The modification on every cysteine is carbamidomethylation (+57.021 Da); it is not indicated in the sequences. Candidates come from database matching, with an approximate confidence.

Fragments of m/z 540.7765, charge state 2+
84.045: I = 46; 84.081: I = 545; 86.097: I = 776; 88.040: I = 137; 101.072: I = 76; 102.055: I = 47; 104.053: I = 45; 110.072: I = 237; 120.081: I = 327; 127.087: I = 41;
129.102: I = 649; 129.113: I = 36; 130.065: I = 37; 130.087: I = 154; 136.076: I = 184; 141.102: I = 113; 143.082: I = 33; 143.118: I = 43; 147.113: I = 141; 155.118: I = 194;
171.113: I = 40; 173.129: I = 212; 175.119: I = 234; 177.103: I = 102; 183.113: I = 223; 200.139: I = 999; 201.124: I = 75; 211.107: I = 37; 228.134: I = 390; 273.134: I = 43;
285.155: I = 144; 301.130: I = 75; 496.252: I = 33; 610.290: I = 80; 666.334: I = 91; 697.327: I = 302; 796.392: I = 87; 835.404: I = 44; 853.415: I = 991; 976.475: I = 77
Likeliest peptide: NIGVSNFSSR [0.99]
Modified residues: none; Formula: C45H73N15O16; Precursor mass error: +2.3 ppm; Explained intensity: 56%; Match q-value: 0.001; Organism: Dreissena polymorpha; Measured neutral mass: 1079.538 Da
Matched peaks: 175.12 y1 | 496.25 y4 | 610.29 y5 | 697.33 y6 | 796.39 y7 | 853.42 y8 | 228.13 b2 | 285.16 b3 | 835.40 y8-H2O | 211.11 b2-NH3 | 200.14 a2 | 143.12 int. IG-CO | 171.11 int. IG | 86.10 imm(L/I) | 120.08 imm(F) | 129.11 imm(R)

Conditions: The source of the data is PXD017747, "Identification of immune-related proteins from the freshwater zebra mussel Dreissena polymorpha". Sample species: Dreissena polymorpha. The sample was digested using trypsin. MS instrument: Q Exactive HF.